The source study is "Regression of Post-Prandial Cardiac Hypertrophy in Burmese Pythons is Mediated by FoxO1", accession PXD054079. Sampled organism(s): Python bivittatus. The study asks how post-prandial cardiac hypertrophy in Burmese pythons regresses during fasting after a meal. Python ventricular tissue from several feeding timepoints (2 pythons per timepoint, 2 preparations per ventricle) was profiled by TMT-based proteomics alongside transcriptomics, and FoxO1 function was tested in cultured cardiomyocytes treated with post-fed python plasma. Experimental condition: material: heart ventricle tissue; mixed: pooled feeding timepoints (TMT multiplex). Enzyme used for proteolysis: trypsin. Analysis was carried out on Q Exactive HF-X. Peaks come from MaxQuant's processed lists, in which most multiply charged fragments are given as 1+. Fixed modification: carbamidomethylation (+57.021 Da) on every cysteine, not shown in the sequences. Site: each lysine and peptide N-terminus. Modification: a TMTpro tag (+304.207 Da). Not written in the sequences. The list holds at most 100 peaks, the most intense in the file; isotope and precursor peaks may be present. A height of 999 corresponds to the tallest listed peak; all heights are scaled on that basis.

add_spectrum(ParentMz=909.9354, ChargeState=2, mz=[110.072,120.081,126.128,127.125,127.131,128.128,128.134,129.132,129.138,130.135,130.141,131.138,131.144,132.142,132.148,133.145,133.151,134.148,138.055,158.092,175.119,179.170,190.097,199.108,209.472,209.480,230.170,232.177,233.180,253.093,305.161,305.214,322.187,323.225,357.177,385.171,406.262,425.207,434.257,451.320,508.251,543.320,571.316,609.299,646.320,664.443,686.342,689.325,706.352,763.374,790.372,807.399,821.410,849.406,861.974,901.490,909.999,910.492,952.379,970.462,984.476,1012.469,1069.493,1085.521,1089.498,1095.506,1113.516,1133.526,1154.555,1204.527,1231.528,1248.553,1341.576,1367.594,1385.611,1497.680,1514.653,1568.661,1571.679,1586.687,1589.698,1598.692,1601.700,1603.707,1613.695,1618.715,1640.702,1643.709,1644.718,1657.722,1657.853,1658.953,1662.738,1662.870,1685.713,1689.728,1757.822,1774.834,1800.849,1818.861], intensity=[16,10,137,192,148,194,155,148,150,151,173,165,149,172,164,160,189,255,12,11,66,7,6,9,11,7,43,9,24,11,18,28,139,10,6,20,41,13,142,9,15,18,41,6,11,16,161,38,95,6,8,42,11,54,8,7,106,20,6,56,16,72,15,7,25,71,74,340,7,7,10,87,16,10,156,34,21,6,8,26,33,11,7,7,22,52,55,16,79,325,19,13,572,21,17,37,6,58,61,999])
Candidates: {"EHDYYTPTGEFR": 0.99}
Molecular formula: C76[13C]7H116N18[15N]2O26
Calculated mass: 1817.8545 Da
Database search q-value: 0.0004
Species: Python bivittatus
Precursor neutral mass: 1817.856 Da
Peak identities: parent (1818.861), y9 (1133.526), tag reporter (134.148), tag reporter (128.128), tag reporter (127.125), tag reporter (133.151), tag reporter (130.141), tag reporter (132.142), tag reporter (131.138), tag reporter (132.148), b3 (686.342), tag reporter (133.145), y11 (1385.611), tag reporter (128.134), tag reporter (130.135), tag reporter (129.138), tag reporter (131.144), tag reporter (127.131), tag reporter (129.132), b1 (434.257), y2 (322.187), tag reporter (126.128), y6 (706.352), y10 (1248.553), b6 (1113.516), b5 (1012.469), b6-H2O (1095.506), y1 (175.119), y8 (970.462), b4 (849.406), y7 (807.399), b2 (571.316), a1 (406.262), y6-NH3 (689.325), b10 (1497.680), cleaved tag (305.214), internal PTGE (385.171), y2-NH3 (305.161), a2 (543.320), a5 (984.476), Imm-H (110.072), y4 (508.251), a4 (821.410), internal HD (253.093), y1-NH3 (158.092), y10-NH3 (1231.528), y11-H2O (1367.594), Imm-F (120.081), internal TP (199.108), y7-NH3 (790.372), a6 (1085.521), y5 (609.299), internal TPTG (357.177)